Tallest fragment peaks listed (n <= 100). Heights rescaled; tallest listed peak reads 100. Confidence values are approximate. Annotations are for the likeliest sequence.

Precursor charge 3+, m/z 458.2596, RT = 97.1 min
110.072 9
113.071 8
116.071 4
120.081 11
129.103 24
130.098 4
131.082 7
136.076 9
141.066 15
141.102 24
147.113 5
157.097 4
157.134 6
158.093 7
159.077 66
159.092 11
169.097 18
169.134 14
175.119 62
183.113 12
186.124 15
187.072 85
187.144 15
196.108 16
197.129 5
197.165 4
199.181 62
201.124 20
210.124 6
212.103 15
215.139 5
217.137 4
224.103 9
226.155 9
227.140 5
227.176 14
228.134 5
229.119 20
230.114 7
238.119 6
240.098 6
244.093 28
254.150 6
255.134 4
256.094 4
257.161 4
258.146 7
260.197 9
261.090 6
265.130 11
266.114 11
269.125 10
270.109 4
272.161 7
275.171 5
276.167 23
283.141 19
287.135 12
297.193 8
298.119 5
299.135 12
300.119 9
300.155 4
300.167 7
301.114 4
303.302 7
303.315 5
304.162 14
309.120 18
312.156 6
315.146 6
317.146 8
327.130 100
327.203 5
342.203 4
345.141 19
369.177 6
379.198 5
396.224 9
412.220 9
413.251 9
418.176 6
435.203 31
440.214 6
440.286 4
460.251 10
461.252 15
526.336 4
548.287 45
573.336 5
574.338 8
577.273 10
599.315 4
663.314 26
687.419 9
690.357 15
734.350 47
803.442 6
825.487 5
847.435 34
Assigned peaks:
175.119 y1 +R
304.162 y2 +E
435.203 y3 +M
548.287 y4 +L
663.314 y5 +D
734.350 y6 +A
847.435 y7 +L
227.176 b2 +LL
526.336 b4 +NK[Carbamidomethyl]
825.487 b7 +LAD
158.093 y1-NH3
287.135 y2-NH3
418.176 y3-NH3
199.181 a2
300.155 internal LAD
413.251 internal LNK[Carbamidomethyl]
Leading candidate: LLNK[Carbamidomethyl]LADLMER
Chance of being right: 70%
Alternatives: [Carbamidomethyl]-LLNKLADLMER, 5%; something unlisted, 25%
These differ only in where the modification sits.

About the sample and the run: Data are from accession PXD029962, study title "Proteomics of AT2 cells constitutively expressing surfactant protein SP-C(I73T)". The sample comes from Mus musculus. Conditions of this sample: strain: C57BL/6J; material: isolated lung alveolar type 2 cells; genotype: wild type (WT/CreERT). The proteins had been digested by trypsin. Instrument = Q Exactive HF; fragmentation = HCD.